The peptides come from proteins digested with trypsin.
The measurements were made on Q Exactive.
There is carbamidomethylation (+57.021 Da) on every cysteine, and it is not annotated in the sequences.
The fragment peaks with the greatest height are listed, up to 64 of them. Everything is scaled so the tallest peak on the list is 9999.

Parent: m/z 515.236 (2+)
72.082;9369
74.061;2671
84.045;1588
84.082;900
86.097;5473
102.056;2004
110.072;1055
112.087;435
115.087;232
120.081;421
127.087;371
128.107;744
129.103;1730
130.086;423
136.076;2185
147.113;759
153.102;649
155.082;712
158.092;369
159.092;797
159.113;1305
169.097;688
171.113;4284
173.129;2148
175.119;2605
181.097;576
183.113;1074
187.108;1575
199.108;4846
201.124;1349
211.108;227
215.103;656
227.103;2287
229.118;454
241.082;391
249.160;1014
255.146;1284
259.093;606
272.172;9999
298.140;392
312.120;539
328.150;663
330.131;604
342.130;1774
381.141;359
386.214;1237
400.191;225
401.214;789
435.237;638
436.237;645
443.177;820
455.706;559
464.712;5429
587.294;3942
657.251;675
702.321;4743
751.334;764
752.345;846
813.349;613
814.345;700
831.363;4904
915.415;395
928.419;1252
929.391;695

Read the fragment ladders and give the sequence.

Neutral mass 1028.457 Da (precursor m/z 515.236, 2+).

y ladder, read from the C-terminal end, beginning with water plus a proton (19.018):
y1 175.119: +156.101 = R
y2 272.172: +97.053 = P
y3 401.214: +129.042 = E
y4 587.294: +186.080 = W
y5 702.321: +115.027 = D
y6 831.363: +129.042 = E
y7 928.419: +97.056 = P
Whole peptide (MH+) minus the last y ion: 101.05 = T

From a start of one proton (1.007), the b ions read from the N-terminal end:
b2 199.108: +198.101 = a gap, perhaps P + T
b3 328.150: +129.042 = E
b4 443.177: +115.027 = D

The peptide comes out as TPEDWEPR, calculated mass 1028.456 Da.

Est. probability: 99%
Marked peaks:
175.12,y1+
272.17,y2+
401.21,y3+
587.29,y4+
702.32,y5+
831.36,y6+
928.42,y7+
464.71,y7++
199.11,b2+
328.15,b3+
443.18,b4+
158.09,y1-NH3+
255.15,y2-NH3+
813.35,y6-H2O+
455.71,y7-H2O++
181.10,b2-H2O+
74.06,a1+
171.11,a2+
227.10,int. PE
342.13,int. PED
657.25,int. PEDWE
84.05,imm(E-H2O)
102.06,imm(E)
112.09,imm(R-NH3)
159.09,imm(W)